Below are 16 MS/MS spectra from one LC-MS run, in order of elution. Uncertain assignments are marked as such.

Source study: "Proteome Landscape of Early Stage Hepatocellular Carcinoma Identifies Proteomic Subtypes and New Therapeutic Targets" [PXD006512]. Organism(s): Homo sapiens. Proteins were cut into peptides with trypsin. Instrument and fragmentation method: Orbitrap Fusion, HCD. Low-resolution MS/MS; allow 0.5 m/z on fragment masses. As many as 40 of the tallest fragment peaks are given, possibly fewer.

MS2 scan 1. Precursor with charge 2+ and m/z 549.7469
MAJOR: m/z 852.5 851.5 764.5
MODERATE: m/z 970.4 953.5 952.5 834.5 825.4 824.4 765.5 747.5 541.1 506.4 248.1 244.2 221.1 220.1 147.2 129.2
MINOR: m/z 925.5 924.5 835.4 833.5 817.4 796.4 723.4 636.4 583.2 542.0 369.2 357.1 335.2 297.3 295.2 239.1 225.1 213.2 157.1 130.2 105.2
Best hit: SC[Carbamidomethyl]SPELQQK and a sodium ion in place of a proton (+21.982 Da), position not fixed by the fragments (prob. 90%)
Annotation:
- 147.2: y1 +K
- 764.5: y6
- 851.5: y7 +S
- 506.4: y8 2+ +C[Carbamidomethyl]
- 248.1: b2 +SC[Carbamidomethyl]
- 335.2: b3 +S
- 583.2: b5 +PE[Cation:Na]
- 824.4: b7 +LQ
- 952.5: b8 +Q
- 129.2: y1-H2O
- 747.5: y6-NH3
- 833.5: y7-H2O
- 834.5: y7-NH3
- 220.1: a2
- 796.4: a7
- 924.5: a8
- 541.1: precursor-H2O 2+
- 765.5: y6 iso1
- 825.4: b7 iso1
- 835.4: y7-NH3 iso1
- 852.5: y7 iso1
- 953.5: b8 iso1

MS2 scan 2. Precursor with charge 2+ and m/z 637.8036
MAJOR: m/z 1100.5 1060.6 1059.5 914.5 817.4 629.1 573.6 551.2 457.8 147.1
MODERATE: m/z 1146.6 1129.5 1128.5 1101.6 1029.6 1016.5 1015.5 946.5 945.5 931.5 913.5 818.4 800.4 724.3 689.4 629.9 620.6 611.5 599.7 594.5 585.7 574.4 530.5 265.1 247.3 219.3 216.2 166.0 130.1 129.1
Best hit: SQNKEDYAGLK and a sodium ion in place of a proton (+21.982 Da), position not fixed by the fragments (prob. 90%)
Annotation:
- 147.1: y1 +K
- 551.2: y5
- 817.4: y7 +ED[Cation:Na]
- 945.5: y8 +K
- 1059.5: y9 +N
- 530.5: y9 2+
- 594.5: y10 2+ +Q
- 216.2: b2 +SQ
- 724.3: b6
- 1015.5: b9 +YAG
- 1128.5: b10 +L
- 129.1: y1-H2O
- 800.4: y7-NH3
- 629.1: precursor-H2O 2+
- 818.4: y7 iso1
- 946.5: y8 iso1
- 1016.5: b9 iso1
- 1060.6: y9 iso1

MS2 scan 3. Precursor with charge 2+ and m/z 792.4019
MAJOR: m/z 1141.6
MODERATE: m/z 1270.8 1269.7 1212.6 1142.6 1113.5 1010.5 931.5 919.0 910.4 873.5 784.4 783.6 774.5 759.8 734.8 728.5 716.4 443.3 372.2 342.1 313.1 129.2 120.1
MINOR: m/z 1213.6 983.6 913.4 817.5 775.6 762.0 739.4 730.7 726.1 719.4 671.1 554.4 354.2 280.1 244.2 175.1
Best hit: EK[Carbamidomethyl]GAPLNTPVTEDR (prob. 70%)
Annotation:
- 175.1: y1 +R
- 716.4: y6
- 817.5: y7 +T
- 931.5: y8 +N
- 1141.6: y10 +PL
- 1212.6: y11 +A
- 1269.7: y12 +G
- 372.2: b3 +EK[Carbamidomethyl]G
- 443.3: b4 +A
- 913.4: y8-H2O
- 354.2: b3-H2O
- 739.4: a7
- 783.6: precursor-H2O 2+
- 1142.6: y10 iso1
- 1213.6: y11 iso1
- 1270.8: y12 iso1

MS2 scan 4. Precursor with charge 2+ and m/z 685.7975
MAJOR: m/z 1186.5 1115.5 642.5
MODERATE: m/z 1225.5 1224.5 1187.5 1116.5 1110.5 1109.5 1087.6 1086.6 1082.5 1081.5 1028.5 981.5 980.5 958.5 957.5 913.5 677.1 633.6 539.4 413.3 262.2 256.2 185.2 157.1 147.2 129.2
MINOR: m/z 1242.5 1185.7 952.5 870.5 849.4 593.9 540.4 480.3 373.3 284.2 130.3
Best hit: SPASDQQLMEDK + a sodium ion in place of a proton (+21.982 Da) (site open) (prob. 90%)
Annotation:
- 147.2: y1 +K
- 262.2: y2 +D
- 413.3: y3 +E[Cation:Na]
- 913.5: y7
- 1028.5: y8 +D
- 1115.5: y9 +S
- 1186.5: y10 +A
- 593.9: y10 2+
- 642.5: y11 2+ +P
- 185.2: b2 +SP
- 256.2: b3 +A
- 958.5: b9
- 1109.5: b10 +E[Cation:Na]
- 1224.5: b11 +D
- 129.2: y1-H2O
- 633.6: y11-H2O 2+
- 157.1: a2
- 1081.5: a10
- 677.1: precursor-H2O 2+
- 1110.5: b10 iso1
- 1116.5: y9 iso1
- 1187.5: y10 iso1
- 1225.5: b11 iso1

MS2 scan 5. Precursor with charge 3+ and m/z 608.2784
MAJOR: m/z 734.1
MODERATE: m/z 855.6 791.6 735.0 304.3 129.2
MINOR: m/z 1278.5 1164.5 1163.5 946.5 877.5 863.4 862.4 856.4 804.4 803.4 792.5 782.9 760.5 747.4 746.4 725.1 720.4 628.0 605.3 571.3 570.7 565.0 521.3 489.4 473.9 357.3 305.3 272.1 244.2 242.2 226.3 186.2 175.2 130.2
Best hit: IKDPDASKPEDWDER, carrying a sodium ion in place of a proton (+21.982 Da) at an undetermined site (prob. 90%)
Annotation:
- 175.2: y1 +R
- 304.3: y2 +E
- 605.3: y4 +WD
- 720.4: y5 +D
- 946.5: y7 +PE
- 473.9: y7 2+
- 734.1: y12 2+
- 791.6: y13 2+ +D
- 855.6: y14 2+ +K
- 570.7: y14 3+
- 242.2: b2 +IK
- 357.3: b3 +D
- 877.5: b8
- 760.5: b13 2+

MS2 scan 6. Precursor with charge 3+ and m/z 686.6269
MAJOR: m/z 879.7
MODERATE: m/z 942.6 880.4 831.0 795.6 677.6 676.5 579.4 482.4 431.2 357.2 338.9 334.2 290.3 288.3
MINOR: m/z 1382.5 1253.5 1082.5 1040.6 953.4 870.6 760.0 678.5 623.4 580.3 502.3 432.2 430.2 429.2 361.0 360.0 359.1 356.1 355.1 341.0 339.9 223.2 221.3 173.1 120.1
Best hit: GDQPAASGDSDDDEPPPLPR + a sodium ion in place of a proton (+21.982 Da) (site open) (prob. 40%)
Annotation:
- 482.4: y4
- 579.4: y5 +P
- 290.3: y5 2+
- 676.5: y6 +P
- 338.9: y6 2+
- 760.0: y14 2+
- 795.6: y15 2+ +A
- 831.0: y16 2+ +A
- 879.7: y17 2+ +P
- 173.1: b2 +GD
- 1253.5: b13
- 1382.5: b14 +E
- 942.6: b19 2+
- 870.6: y17-H2O 2+
- 580.3: y5 iso1
- 677.6: y6 iso1

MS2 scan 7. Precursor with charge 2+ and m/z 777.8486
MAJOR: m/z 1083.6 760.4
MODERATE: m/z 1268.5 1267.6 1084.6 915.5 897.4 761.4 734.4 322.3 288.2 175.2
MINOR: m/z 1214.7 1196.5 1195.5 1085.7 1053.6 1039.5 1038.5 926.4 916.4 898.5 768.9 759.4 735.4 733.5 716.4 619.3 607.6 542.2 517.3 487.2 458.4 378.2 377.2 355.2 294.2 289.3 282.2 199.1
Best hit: LLDEEEATDNDLR with a sodium ion in place of a proton (+21.982 Da) (unlocalised) (prob. 90%)
Annotation:
- 175.2: y1 +R
- 288.2: y2 +L
- 517.3: y4 +ND
- 607.6: y10 2+
- 1038.5: b9
- 1267.6: b11 +ND
- 716.4: y6-NH3
- 915.5: y8-H2O
- 458.4: y8-H2O 2+
- 1195.5: y10-H2O
- 199.1: a2
- 768.9: precursor-H2O 2+
- 1039.5: b9 iso1
- 1268.5: b11 iso1

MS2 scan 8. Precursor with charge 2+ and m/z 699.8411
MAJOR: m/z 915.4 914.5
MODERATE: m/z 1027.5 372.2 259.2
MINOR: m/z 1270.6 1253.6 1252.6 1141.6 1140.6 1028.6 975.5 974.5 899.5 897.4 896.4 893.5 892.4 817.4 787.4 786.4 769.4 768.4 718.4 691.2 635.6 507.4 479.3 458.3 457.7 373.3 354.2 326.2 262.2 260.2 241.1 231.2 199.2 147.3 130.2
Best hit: EEIIPVAAEYDK with a sodium ion in place of a proton (+21.982 Da); the site is not settled (prob. 90%)
Annotation:
- 147.3: y1 +K
- 262.2: y2 +D
- 718.4: y6
- 817.4: y7 +V
- 914.5: y8 +P
- 457.7: y8 2+
- 1027.5: y9 +I
- 1140.6: y10 +I
- 635.6: y11 2+ +E
- 259.2: b2 +EE
- 372.2: b3 +I
- 974.5: b9
- 130.2: y1-NH3
- 896.4: y8-H2O
- 241.1: b2-H2O
- 354.2: b3-H2O
- 231.2: a2
- 691.2: precursor-H2O 2+
- 373.3: b3 iso1
- 915.4: y8 iso1
- 975.5: b9 iso1
- 1028.6: y9 iso1
- 1141.6: y10 iso1

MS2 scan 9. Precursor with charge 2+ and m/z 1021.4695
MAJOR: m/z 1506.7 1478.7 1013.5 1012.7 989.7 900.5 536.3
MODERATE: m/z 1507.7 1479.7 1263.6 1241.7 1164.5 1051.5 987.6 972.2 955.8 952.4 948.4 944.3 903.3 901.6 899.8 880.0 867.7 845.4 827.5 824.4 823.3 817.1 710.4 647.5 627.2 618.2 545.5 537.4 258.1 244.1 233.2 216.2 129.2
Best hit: NETGGGEGVEVLVNEPYEK with a sodium ion in place of a proton (+21.982 Da) (unlocalised) (prob. 40%)
Annotation:
- 536.3: y4
- 899.8: y17 2+
- 244.1: b2 +NE
- 823.3: b9
- 952.4: b10 +E
- 1051.5: b11 +V
- 1164.5: b12 +L
- 1263.6: b13 +V
- 1506.7: b15 +NE
- 129.2: y1-H2O
- 258.1: y2-H2O
- 216.2: a2
- 1012.7: precursor-H2O 2+
- 537.4: y4 iso1
- 1507.7: b15 iso1

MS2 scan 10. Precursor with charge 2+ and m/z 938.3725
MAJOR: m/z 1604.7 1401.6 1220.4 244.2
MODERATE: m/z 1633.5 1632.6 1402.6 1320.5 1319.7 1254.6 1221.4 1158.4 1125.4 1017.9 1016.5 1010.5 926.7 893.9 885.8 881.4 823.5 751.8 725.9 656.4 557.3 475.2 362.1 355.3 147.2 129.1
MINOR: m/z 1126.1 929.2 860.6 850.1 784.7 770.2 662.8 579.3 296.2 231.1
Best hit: DDMIFEDC[Carbamidomethyl]GDVPSEPK and a sodium ion in place of a proton (+21.982 Da), position not fixed by the fragments (prob. 90%)
Annotation:
- 147.2: y1 +K
- 244.2: y2 +P
- 557.3: y5 +PSE
- 656.4: y6 +V
- 1010.5: y9 +C[Carbamidomethyl]GD[Cation:Na]
- 1125.4: y10 +D
- 1254.6: y11 +E
- 1401.6: y12 +F
- 823.5: y14 2+ +MI
- 231.1: b2 +DD
- 362.1: b3 +M
- 475.2: b4 +I
- 1220.4: b10
- 1632.6: b14
- 129.1: y1-H2O
- 355.3: y3-H2O
- 929.2: precursor-H2O 2+
- 1221.4: b10 iso1
- 1402.6: y12 iso1
- 1633.5: b14 iso1

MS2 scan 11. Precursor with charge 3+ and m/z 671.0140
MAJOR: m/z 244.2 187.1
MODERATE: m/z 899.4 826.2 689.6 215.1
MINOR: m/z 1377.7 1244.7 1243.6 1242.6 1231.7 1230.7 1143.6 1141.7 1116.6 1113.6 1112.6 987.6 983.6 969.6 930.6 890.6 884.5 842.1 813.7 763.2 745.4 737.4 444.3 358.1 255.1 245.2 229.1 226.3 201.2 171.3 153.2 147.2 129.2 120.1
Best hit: TINGTFFGGWK[Carbamidomethyl]SVDSIPK (prob. 75%)
Annotation:
- 147.2: y1 +K
- 244.2: y2 +P
- 444.3: y4 +SI
- 745.4: y7 +SVD
- 930.6: y8 +K[Carbamidomethyl]
- 1116.6: y9 +W
- 1230.7: y11 +GG
- 1377.7: y12 +F
- 689.6: y12 2+
- 763.2: y13 2+ +F
- 813.7: y14 2+ +T
- 842.1: y15 2+ +G
- 899.4: y16 2+ +N
- 215.1: b2 +TI
- 884.5: b16 2+
- 129.2: y1-H2O
- 226.3: y2-H2O
- 187.1: a2
- 120.1: immonium F
- 1231.7: y11 iso1

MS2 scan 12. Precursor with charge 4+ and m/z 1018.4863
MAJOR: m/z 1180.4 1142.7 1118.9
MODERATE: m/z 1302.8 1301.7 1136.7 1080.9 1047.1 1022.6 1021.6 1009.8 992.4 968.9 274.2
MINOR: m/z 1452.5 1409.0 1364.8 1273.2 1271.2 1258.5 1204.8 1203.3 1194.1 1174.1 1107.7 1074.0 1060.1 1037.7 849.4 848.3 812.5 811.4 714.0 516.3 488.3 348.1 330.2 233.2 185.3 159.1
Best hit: EMSWIADTYASTIGHYDINAHAC[Carbamidomethyl]VTGK[Carbamidomethyl]PISQGGIHGR (prob. 35%)
Annotation:
- 185.3: y3 2+ +HGR
- 811.4: y8
- 1021.6: y10 +PI
- 1364.8: y13 +TGK[Carbamidomethyl]
- 812.5: y15 2+ +C[Carbamidomethyl]V
- 848.3: y16 2+ +A
- 1204.8: y22 2+
- 1273.2: y23 2+ +H
- 849.4: y23 3+
- 1301.7: y24 2+ +G
- 1409.0: y26 2+ +TI
- 1452.5: y27 2+ +S
- 992.4: y28 3+ +A
- 1118.9: y31 3+ +DTY
- 1271.2: y35 3+
- 348.1: b3 +EMS
- 330.2: b3-H2O
- 516.3: b4-H2O
- 233.2: a2
- 159.1: immonium W
- 1022.6: y10 iso1

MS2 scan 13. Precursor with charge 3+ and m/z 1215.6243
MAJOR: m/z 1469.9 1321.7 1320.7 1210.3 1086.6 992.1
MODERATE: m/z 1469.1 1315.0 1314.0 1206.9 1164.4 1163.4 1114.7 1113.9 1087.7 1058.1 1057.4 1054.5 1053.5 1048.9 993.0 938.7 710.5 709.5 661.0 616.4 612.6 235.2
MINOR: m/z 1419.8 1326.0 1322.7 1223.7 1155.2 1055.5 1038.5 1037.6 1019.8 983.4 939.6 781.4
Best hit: QC[Carbamidomethyl]IVAHPVNPPYYIPLVELVPHPETAPTTVDR with a sodium ion in place of a proton (+21.982 Da); the site is not settled (prob. 40%)
Annotation:
- 1086.6: y10
- 1223.7: y11 +H
- 612.6: y11 2+
- 1320.7: y12 +P
- 661.0: y12 2+
- 1419.8: y13 +V
- 1053.5: y19 2+
- 1314.0: y23 2+
- 1469.1: y26 2+ +PVN
- 709.5: b6
- 1057.4: b18 2+
- 1113.9: b19 2+ +L
- 1163.4: b20 2+ +V
- 1087.7: y10 iso1
- 1321.7: y12 iso1

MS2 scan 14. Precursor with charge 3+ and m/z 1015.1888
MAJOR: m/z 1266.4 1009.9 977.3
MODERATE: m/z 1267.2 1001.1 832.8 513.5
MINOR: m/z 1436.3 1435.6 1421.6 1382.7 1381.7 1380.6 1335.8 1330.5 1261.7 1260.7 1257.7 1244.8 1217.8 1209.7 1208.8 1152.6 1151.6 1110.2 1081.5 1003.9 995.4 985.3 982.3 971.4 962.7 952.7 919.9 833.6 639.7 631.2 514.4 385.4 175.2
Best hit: no reliable match

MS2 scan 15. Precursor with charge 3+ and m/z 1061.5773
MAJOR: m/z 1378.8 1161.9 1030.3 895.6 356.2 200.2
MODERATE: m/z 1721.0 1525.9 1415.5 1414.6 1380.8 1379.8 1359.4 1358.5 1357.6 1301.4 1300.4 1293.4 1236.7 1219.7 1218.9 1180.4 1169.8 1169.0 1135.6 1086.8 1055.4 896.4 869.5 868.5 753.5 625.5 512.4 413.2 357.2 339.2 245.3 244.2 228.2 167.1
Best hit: NLQLDYVDLYLIH[Carbamidomethyl]FPVSVKPGEEVIPK (prob. 35%)
Annotation:
- 244.2: y2 +PK
- 357.2: y3 +I
- 868.5: y8
- 1378.8: y13
- 1525.9: y14 +F
- 1055.4: y18 2+
- 1169.0: y20 2+ +DL
- 1218.9: y21 2+ +V
- 1300.4: y22 2+ +Y
- 1357.6: y23 2+ +D
- 1414.6: y24 2+ +L
- 228.2: b2 +NL
- 356.2: b3 +Q
- 753.5: y7-H2O
- 200.2: a2
- 339.2: b3-NH3 or y3-H2O
- 869.5: y8 iso1
- 1379.8: y13 iso1

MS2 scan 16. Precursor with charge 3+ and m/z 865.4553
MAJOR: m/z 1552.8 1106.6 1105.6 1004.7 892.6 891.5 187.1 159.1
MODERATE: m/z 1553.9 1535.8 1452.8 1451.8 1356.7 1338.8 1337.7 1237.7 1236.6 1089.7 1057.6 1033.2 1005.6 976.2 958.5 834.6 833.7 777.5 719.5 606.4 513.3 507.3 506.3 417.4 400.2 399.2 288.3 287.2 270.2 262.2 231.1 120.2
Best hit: SVTELNGDIITNTMTLGDIVFK[Carbamidomethyl]R (prob. 70%)
Annotation:
- 507.3: y3 +FK[Carbamidomethyl]R
- 606.4: y4 +V
- 719.5: y5 +I
- 834.6: y6 +D
- 891.5: y7 +G
- 1004.7: y8 +L
- 1105.6: y9 +T
- 1236.6: y10 +M
- 1337.7: y11 +T
- 1451.8: y12 +N
- 1552.8: y13 +T
- 833.7: y14 2+ +I
- 976.2: y17 2+ +GDI
- 1033.2: y18 2+ +N
- 1089.7: y19 2+ +L
- 187.1: b2 +SV
- 288.3: b3 +T
- 417.4: b4 +E
- 1535.8: y13-NH3
- 270.2: b3-H2O
- 399.2: b4-H2O
- 159.1: a2
- 120.2: immonium F
- 892.6: y7 iso1
- 1005.6: y8 iso1
- 1237.7: y10 iso1
- 1338.8: y11 iso1
- 1452.8: y12 iso1
- 1553.9: y13 iso1